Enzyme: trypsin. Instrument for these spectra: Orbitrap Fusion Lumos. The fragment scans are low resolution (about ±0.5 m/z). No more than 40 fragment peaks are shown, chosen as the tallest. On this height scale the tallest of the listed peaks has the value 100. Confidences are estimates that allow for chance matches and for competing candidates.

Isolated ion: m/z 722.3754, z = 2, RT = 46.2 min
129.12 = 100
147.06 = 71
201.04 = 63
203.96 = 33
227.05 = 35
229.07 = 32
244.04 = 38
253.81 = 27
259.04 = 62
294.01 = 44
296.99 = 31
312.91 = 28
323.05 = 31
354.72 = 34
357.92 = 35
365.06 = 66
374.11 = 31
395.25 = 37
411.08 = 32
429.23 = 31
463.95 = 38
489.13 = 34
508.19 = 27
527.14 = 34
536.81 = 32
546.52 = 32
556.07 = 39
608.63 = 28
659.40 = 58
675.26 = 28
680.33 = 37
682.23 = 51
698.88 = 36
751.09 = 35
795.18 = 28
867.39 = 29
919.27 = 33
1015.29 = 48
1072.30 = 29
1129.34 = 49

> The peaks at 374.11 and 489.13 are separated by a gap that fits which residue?
The gap equals 115.02 and corresponds to aspartate (D), which has a residue mass of 115.03.

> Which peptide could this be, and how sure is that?
1. EGQGGPGSVSVDVKK - 99%

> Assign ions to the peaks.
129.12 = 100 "n/a"
147.06 = 71 "y_1"
201.04 = 63 "n/a"
203.96 = 33 "n/a"
227.05 = 35 "n/a"
229.07 = 32 "n/a"
244.04 = 38 "n/a"
253.81 = 27 "n/a"
259.04 = 62 "n/a"
294.01 = 44 "n/a"
296.99 = 31 "b_3-H2O"
312.91 = 28 "n/a"
323.05 = 31 "n/a"
354.72 = 34 "n/a"
357.92 = 35 "n/a"
365.06 = 66 "n/a"
374.11 = 31 "y_3"
395.25 = 37 "n/a"
411.08 = 32 "n/a"
429.23 = 31 "b_5"
463.95 = 38 "n/a"
489.13 = 34 "y_4"
508.19 = 27 "y_10²⁺ or b_6-H2O"
527.14 = 34 "n/a"
536.81 = 32 "y_11²⁺"
546.52 = 32 "n/a"
556.07 = 39 "n/a"
608.63 = 28 "n/a"
659.40 = 58 "n/a"
675.26 = 28 "y_6"
680.33 = 37 "n/a"
682.23 = 51 "n/a"
698.88 = 36 "n/a"
751.09 = 35 "n/a"
795.18 = 28 "n/a"
867.39 = 29 "n/a"
919.27 = 33 "n/a"
1015.29 = 48 "y_10"
1072.30 = 29 "y_11"
1129.34 = 49 "y_12"

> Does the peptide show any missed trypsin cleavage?
The sequence shows 1: after K14.

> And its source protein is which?
Synemin (SYNM, O15061), residues 974 to 988.